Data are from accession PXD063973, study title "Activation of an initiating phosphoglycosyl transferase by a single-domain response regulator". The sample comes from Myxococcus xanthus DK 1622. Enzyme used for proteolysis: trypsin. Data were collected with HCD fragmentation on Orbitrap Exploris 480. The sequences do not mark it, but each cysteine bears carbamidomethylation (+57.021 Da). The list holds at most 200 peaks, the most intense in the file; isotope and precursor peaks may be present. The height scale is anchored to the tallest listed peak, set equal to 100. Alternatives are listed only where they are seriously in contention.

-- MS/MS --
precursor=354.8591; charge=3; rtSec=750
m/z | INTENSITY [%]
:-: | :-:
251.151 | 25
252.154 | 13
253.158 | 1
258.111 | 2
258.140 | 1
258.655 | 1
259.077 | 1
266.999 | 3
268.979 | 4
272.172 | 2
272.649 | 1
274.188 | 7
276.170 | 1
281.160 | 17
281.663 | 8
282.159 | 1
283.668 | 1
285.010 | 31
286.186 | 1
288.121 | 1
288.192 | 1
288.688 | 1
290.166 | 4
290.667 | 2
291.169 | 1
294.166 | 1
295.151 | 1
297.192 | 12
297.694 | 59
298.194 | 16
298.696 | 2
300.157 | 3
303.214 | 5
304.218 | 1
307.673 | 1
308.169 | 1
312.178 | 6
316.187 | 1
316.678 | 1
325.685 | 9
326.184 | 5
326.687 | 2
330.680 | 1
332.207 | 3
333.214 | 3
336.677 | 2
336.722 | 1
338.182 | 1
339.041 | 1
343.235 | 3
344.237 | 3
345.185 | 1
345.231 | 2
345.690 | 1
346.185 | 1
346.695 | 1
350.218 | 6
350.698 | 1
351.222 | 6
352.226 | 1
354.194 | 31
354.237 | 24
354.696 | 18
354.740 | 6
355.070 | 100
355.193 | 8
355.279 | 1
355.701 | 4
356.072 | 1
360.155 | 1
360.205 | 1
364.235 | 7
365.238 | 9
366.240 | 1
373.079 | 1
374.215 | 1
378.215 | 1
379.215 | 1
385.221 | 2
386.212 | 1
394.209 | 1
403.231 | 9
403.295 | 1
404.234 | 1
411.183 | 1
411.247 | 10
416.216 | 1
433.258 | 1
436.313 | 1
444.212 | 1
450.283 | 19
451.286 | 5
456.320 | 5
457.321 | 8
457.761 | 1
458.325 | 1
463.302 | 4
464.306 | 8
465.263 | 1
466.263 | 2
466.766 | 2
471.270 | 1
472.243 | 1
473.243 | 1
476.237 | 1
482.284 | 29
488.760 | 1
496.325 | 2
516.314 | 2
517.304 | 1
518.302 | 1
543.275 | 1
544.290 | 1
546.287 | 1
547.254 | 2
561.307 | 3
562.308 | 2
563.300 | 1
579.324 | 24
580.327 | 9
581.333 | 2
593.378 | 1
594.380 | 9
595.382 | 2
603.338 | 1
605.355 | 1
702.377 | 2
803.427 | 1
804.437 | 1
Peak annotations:
y2 +VR	274.188
y3 +E	403.231
y4 +I	516.314
y6 +GE	702.377
y7 +T	803.427
y8²⁺ +K	466.263
b5	547.254
y3-H2O	385.221
y3 iso1	404.234
y8²⁺ iso1	466.766
y7 iso1	804.437
Sequences that fit:
- MKTGEIEVR	probable, 90%
PTMs: none
Chemical formula: C44H79N13O15S
Protein: Aspartate--tRNA(Asp/Asn) ligase (aspS, Q1D3C3)
Residues: 95-103
Neutral mass: 1061.555 Da
Order not fixed by the main ion series: G4-E5, V8-R9